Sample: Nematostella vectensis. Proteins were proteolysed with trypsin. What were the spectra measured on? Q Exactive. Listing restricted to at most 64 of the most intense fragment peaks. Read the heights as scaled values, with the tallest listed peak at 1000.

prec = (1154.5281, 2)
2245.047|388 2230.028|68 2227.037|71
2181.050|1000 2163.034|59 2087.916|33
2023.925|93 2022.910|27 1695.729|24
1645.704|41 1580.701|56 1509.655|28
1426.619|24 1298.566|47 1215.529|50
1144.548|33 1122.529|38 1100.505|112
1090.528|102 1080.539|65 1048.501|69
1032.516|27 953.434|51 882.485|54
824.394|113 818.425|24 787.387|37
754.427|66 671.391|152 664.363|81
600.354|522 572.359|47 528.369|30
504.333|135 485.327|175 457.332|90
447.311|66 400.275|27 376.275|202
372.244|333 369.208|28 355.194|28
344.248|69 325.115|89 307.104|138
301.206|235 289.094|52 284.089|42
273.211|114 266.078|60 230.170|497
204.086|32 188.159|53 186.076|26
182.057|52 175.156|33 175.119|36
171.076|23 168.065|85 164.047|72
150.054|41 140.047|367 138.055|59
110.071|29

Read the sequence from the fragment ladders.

Precursor record: m/z 1154.5281 | charge 2+ | neutral mass 2307.042 Da.

y series, reading in from the C-terminus, initial value water plus a proton (19.018):
y1 376.275: +357.257 = K(+229.16)
y2 447.311: +71.036 = A
y3 504.333: +57.022 = G
y4 664.363: +160.030 = C(+57.02)
y5 824.394: +160.031 = C(+57.02)
y6 953.434: +129.040 = E
y7 1100.505: +147.071 = F
y8 1215.529: +115.024 = D
What is left from the last y ion to MH+: 1092.52 = residues not identified by this step

b ions read from the N-terminal end; the starting point is a proton (1.007):
b1 301.206: +300.199 = A with the terminal +229.16
b2 372.244: +71.038 = A
b3 485.327: +113.083 = L/I
b4 600.354: +115.027 = D
b5 671.391: +71.037 = A
b6 818.425: +147.034 = M(+15.99)

The complement of y 1215.529 lies 275.10 from b 818.425: possibly M(+15.99) + Q (order not shown)

Result: [+229.1629]-AALDAM[+15.9949][gap 275.10]DFEC[+57.0215]C[+57.0215]GAK[+229.1629], incomplete where a mass is shown. L is written for L/I.

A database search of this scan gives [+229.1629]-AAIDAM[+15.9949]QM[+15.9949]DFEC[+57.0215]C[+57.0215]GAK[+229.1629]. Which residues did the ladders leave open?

Gap 275.10 -> QM[+15.9949] (275.094)
Calculated mass 2307.041 Da; observed 2307.042 Da.

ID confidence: high, 99%
Peak annotations: 230.170 (whole tag), 273.211 (a1), 289.094 (internal C[+57.0215]GA), 301.206 (b1), 344.248 (a2), 372.244 (b2), 376.275 (y1), 447.311 (y2), 457.332 (a3), 485.327 (b3), 504.333 (y3), 572.359 (a4), 600.354 (b4), 664.363 (y4), 671.391 (b5), 754.427 (b6-64), 818.425 (b6), 824.394 (y5), 882.485 (b7-64), 953.434 (y6), 1100.505 (y7), 1122.529 (precursor-64^2), 1144.548 (b9-64), 1215.529 (y8), 1298.566 (y9-64), 1426.619 (y10-64)